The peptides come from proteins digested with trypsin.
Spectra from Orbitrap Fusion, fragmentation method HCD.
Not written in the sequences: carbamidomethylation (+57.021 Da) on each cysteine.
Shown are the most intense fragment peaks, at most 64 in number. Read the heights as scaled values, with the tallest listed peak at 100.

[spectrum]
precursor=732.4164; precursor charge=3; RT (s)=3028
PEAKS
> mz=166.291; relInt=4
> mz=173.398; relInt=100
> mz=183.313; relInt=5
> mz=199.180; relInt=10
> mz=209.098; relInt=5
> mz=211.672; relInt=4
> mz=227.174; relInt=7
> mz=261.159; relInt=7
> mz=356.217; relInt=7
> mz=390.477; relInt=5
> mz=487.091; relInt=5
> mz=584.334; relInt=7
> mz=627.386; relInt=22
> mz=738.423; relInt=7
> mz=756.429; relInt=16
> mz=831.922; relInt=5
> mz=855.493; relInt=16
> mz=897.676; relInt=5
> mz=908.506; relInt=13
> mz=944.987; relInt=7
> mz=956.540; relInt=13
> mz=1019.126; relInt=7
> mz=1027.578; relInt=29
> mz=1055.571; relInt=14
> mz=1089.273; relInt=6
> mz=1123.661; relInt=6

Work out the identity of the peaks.
261.159 y2 +NK, 627.386 y6, 756.429 y7 +E, 855.493 y8 +V, 956.540 y9 +T, 1027.578 y10 +A, 227.174 b2 +IL, 356.217 b3 +E, 584.334 b5 +ID, 908.506 b8 +PIN, 1055.571 b9 +F, 738.423 y7-18, 199.180 a2

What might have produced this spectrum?
ILEIDPINFIATVEPGVINK [99%]

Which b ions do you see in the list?
b2, b3, b5, b8 and b9.

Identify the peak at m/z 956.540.
The identity of the m/z 956.540 peak is y9: the last 9 residues (TVEPGVINK), charge 1+.

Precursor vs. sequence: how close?
The computed m/z is 732.4156; the error is therefore +1.1 ppm.